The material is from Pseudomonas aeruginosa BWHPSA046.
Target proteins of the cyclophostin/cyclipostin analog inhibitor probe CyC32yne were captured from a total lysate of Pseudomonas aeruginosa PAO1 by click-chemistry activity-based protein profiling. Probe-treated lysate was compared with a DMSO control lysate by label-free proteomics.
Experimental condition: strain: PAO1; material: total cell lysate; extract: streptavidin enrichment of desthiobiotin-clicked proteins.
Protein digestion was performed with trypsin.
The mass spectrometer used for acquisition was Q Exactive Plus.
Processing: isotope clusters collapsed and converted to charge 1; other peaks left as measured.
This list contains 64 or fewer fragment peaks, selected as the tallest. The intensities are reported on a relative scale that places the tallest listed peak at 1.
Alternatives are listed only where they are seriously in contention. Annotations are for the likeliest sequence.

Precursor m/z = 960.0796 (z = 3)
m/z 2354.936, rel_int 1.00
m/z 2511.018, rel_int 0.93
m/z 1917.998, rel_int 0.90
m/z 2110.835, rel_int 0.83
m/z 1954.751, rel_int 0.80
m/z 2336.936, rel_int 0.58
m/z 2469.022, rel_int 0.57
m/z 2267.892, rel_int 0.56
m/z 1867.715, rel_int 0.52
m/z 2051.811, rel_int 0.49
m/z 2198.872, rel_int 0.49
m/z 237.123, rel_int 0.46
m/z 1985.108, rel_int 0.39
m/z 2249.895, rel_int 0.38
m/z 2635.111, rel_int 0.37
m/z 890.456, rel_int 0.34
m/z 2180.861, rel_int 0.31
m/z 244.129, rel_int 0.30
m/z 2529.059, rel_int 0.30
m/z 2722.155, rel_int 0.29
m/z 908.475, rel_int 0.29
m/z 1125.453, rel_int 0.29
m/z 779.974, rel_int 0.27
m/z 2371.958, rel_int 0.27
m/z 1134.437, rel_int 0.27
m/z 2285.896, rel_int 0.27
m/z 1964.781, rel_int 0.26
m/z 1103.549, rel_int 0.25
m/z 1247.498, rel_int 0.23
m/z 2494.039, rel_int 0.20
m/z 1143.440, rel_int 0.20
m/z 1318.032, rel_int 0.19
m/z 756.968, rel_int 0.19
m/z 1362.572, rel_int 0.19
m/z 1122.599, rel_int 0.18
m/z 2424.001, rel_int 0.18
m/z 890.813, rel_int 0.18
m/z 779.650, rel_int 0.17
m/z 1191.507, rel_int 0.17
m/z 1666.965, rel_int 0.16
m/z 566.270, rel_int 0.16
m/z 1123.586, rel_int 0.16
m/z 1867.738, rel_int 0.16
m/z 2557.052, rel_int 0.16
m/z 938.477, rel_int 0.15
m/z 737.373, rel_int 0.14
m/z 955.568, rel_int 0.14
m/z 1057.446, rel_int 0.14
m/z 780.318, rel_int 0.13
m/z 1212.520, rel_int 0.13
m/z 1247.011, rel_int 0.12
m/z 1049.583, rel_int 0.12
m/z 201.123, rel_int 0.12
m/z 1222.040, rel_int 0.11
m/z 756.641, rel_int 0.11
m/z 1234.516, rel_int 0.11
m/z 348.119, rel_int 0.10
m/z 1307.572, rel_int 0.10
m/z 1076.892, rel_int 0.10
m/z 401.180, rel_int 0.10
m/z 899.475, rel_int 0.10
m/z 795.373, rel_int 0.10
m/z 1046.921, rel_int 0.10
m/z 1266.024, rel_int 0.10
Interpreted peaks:
  237.123 y2
  2635.111 y23
  1318.032 y23^2
  2722.155 y24
  244.129 b3
  1867.738 b17
  2110.835 b19
  2354.936 b21
  2529.059 b23
  1964.781 b18-17
  1046.921 b19-18^2
  2336.936 b21-18
  2424.001 b22-18
  1212.520 b22-18^2
  2511.018 b23-18
  401.180 internal DER
Interpretation: GVSPDDETVEDERHADDNEPFSSLAF
Conf.: low